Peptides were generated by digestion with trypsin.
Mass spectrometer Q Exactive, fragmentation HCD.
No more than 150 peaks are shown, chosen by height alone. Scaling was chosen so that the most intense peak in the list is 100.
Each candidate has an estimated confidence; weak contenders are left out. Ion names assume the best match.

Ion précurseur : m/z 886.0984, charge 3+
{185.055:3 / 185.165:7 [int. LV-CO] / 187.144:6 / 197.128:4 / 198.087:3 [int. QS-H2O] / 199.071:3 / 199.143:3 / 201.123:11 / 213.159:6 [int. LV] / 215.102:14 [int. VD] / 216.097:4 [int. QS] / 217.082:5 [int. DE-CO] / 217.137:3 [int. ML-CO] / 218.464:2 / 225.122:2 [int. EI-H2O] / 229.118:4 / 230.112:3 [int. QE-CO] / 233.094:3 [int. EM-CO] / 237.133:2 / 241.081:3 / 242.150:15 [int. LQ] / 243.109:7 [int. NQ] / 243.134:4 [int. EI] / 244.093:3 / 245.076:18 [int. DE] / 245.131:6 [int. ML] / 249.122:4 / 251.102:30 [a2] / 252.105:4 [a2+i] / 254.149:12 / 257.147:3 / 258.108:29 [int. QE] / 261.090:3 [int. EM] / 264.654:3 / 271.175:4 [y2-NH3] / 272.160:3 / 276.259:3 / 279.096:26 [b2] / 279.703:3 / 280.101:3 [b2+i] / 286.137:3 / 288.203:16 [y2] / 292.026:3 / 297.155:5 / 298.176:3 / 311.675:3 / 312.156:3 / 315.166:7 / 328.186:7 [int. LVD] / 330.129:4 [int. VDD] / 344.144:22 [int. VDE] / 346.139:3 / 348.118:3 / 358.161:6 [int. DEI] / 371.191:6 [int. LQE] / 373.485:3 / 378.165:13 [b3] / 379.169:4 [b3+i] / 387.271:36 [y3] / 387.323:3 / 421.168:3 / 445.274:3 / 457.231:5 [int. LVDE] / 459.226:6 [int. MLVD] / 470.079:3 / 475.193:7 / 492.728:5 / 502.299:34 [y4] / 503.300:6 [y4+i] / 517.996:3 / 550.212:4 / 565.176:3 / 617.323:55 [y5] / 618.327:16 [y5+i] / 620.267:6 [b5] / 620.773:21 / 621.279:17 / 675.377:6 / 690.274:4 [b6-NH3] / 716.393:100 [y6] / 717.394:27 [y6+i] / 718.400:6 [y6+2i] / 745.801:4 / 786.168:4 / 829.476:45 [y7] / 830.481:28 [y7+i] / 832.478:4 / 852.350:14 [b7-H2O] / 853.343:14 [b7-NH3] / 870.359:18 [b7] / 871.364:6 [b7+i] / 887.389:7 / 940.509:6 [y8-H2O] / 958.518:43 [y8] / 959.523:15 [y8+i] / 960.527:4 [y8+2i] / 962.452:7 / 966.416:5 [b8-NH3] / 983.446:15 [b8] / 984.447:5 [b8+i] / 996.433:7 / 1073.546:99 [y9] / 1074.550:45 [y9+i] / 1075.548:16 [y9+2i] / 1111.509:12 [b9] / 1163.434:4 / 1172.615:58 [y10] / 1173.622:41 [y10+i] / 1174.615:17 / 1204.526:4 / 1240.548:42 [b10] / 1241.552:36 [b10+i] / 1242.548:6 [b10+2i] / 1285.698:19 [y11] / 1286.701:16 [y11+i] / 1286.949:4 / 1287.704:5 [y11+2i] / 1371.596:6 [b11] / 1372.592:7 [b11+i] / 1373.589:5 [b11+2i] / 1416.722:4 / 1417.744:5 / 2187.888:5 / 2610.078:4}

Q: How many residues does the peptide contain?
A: Peptide length = 22 residues.

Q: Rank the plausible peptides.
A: N[+0.9840]YVNQSYLQEMLVDEIVDDVLR (98%)

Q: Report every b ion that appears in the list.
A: b2, b3, b5, b7, b8, b9, b10 and b11.